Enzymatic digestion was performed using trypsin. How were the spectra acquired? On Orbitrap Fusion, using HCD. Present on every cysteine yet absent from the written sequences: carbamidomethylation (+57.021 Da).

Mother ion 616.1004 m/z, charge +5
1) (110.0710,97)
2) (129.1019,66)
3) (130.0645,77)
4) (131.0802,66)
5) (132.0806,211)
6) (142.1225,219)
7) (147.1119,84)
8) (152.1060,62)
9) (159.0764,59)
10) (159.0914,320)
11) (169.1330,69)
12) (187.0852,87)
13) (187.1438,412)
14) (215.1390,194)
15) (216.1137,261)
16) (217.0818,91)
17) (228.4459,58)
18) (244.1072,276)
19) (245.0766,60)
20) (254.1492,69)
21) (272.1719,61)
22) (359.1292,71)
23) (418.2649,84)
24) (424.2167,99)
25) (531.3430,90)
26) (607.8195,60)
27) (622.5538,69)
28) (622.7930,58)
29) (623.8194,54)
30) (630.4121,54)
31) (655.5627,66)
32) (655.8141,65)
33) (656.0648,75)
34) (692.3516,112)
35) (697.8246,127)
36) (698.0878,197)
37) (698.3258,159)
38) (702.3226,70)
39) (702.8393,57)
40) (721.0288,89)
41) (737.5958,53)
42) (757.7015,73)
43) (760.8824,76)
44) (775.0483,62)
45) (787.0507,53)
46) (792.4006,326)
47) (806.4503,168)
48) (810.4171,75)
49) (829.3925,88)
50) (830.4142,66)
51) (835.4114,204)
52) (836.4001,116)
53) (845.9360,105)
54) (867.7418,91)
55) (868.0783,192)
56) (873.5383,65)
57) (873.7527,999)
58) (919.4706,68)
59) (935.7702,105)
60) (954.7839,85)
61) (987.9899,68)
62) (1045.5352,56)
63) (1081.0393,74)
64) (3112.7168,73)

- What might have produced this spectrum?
  LTGWDESQANHFAVHHDEEKDVITGLK [99%]

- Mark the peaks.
  y1 at 147.1119, y4 at 418.2649, y5 at 531.3430, y6 at 630.4121, y8 at 873.5383, y11^2 at 623.8194, y12^2 at 692.3516, y13^2 at 760.8824, y14^2 at 810.4171, y15^2 at 845.9360, y16^2 at 919.4706, y17^2 at 987.9899, y21^3 at 792.4006, y22^3 at 835.4114, y23^3 at 873.7527, y24^3 at 935.7702, y25^3 at 954.7839, b2 at 215.1390, b6 at 702.3226, y1-H2O at 129.1019, b3-H2O at 254.1492, a2 at 187.1438, int TG-CO at 131.0802, int TG at 159.0764, int GW-CO at 216.1137, int ES at 217.0818, int GW at 244.1072, int DE at 245.0766, imm. H at 110.0710, imm. W at 159.0914